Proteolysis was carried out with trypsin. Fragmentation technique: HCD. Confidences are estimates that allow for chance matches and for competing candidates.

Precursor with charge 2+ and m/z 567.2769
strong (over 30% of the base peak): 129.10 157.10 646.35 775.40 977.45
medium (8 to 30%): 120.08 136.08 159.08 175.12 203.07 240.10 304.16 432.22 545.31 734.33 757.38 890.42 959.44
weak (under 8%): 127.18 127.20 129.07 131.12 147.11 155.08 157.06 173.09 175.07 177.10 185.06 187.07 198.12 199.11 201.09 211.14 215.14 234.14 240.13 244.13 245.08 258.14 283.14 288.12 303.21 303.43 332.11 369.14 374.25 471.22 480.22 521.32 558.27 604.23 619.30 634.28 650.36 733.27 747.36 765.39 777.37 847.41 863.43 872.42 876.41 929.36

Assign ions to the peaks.
175.12 → y1
304.16 → y2
432.22 → y3
545.31 → y4
646.35 → y5
775.40 → y6
890.42 → y7
977.45 → y8
157.10 → b2
244.13 → b3
959.44 → b9
757.38 → y6-H2O
872.42 → y7-H2O
480.22 → y8-H2O++
129.10 → a2
558.27 → precursor-H2O++
175.07 → internal SD-CO
185.06 → internal SD-H2O
203.07 → internal SD
215.14 → internal TL
245.08 → internal DE
332.11 → internal SDE

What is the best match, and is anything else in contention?
GVSDETLQER
Reliability: near certain
Competing matches: none

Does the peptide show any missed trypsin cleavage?
It has none.

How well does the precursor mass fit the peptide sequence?
Taking 567.2753 as the calculated m/z, the error equals +2.8 ppm.